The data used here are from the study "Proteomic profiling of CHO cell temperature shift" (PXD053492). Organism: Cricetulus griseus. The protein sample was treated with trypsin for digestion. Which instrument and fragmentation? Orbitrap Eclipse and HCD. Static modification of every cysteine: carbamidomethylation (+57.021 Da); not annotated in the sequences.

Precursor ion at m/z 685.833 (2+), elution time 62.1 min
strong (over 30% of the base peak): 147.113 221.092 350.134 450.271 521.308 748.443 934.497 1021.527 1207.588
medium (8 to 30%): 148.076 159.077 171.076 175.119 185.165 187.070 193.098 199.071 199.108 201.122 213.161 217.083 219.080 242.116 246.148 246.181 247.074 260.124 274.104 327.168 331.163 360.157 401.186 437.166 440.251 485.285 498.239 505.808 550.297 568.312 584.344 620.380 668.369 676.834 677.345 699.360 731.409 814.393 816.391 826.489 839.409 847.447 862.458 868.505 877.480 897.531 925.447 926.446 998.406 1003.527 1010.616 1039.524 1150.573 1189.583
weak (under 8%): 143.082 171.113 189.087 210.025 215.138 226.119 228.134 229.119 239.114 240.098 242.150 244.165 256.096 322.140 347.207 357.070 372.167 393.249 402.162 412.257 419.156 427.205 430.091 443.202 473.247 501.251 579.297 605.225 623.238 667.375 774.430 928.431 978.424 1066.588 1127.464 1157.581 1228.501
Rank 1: YGESGEQVAGFVK
Assignment confidence: confident
Lower-ranked matches: nothing close
Mods: none
Formula: C61H91N15O21
Theoretical neutral mass: 1369.6514 Da
Explained intensity: 50%
Bond coverage: 11 of 12
Observed mass: 1369.651 Da
Cleavage: one end was not made by the enzyme
Stretches of unproven order: E6-Q7
Peak annotations: y10 at 1021.527, y9 at 934.497, b2 at 221.092, y12 at 1207.588, y5 at 521.308, y1 at 147.113, b3 at 350.134, y4 at 450.271, y6 at 620.380, internal-GE at 187.070, y11 at 1150.573, y8 at 877.480, y7-NH3 at 731.409, y2 at 246.181, a2 at 193.098, internal-GES at 274.104, precursor-H2O 2+ at 676.834, b4 at 437.166, y12-H2O at 1189.583, internal-ES at 217.083, internal-ES-H2O at 199.071, internal-GE-CO at 159.077, y10-H2O at 1003.527, y3 at 393.249, a3 at 322.140, internal-ES-CO at 189.087, b4-H2O at 419.156, internal-SGEQ at 402.162, internal-VA at 171.113, b6-H2O at 605.225, internal-QV at 228.134, b10 at 978.424